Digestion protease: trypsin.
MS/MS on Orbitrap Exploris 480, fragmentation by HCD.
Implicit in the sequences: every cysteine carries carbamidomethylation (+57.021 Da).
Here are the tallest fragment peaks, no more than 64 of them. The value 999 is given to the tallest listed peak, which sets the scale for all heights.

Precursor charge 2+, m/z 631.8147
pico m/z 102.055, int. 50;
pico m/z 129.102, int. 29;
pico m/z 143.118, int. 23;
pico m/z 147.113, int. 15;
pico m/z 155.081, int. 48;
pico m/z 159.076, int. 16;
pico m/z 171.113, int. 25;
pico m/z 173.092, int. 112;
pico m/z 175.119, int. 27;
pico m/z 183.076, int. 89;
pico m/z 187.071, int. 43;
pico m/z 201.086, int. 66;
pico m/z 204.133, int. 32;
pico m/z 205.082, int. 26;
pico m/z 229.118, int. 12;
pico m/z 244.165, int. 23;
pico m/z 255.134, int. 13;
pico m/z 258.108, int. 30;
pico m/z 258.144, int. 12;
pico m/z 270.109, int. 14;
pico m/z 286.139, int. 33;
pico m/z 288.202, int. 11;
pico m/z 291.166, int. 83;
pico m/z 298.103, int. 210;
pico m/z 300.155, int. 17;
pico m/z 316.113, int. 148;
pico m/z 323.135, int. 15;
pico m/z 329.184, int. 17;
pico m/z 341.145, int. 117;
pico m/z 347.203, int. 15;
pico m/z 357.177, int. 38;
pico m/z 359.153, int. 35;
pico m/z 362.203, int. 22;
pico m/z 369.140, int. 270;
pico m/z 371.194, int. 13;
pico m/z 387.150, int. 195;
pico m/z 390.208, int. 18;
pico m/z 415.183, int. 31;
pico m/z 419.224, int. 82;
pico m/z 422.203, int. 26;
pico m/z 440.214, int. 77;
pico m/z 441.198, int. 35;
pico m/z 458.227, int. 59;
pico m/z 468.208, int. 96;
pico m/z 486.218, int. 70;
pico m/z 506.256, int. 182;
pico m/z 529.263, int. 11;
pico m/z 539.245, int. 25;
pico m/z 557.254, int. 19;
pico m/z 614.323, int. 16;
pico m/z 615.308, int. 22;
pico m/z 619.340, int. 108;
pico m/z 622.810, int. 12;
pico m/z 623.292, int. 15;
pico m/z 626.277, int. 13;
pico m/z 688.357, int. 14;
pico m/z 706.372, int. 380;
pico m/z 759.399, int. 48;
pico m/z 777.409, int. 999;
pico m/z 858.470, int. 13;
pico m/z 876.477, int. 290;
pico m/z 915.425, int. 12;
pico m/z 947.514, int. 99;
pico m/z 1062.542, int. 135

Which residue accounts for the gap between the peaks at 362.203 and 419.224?
Delta = 57.021; match: glycine (G) (residue mass 57.021).

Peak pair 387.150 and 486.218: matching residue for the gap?
The observed gap, 99.068, agrees with the residue mass of valine (V), 99.068.

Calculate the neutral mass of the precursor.
1261.615 Da, found by subtracting 1.00728 from the m/z and multiplying the difference by 2.

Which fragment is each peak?
147.113 -> y1 +K | 204.133 -> y2 +G | 291.166 -> y3 +S | 362.203 -> y4 +A | 419.224 -> y5 +G | 506.256 -> y6 +S | 619.340 -> y7 +I | 706.372 -> y8 +S | 777.409 -> y9 +A | 876.477 -> y10 +V | 947.514 -> y11 +A | 1062.542 -> y12 +D | 201.086 -> b2 +EA | 316.113 -> b3 +D | 387.150 -> b4 +A | 486.218 -> b5 +V | 557.254 -> b6 +A | 129.102 -> y1-H2O | 688.357 -> y8-H2O | 759.399 -> y9-H2O | 858.470 -> y10-H2O | 183.076 -> b2-H2O | 298.103 -> b3-H2O | 369.140 -> b4-H2O | 468.208 -> b5-H2O | 539.245 -> b6-H2O | 626.277 -> b7-H2O | 102.055 -> a1 | 173.092 -> a2 | 359.153 -> a4 | 529.263 -> a6 | 622.810 -> precursor-H2O(2+) | 143.118 -> internal AV-CO | 159.076 -> internal AS | 171.113 -> internal AV | 187.071 -> internal AD | 258.108 -> internal ADA | 258.144 -> internal VAS | 286.139 -> internal DAV | 329.184 -> internal AVAS | 357.177 -> internal ADAV

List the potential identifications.
EADAVASISGASGK
ID confidence: 0.99

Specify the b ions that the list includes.
b2, b3, b4, b5 and b6.

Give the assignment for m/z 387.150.
The peak at m/z 387.150 belongs to b4, i.e. the first 4 residues (EADA), charge 1+.

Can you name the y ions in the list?
y1, y2, y3, y4, y5, y6, y7, y8, y9, y10, y11 and y12.

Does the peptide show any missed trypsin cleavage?
No missed cleavages.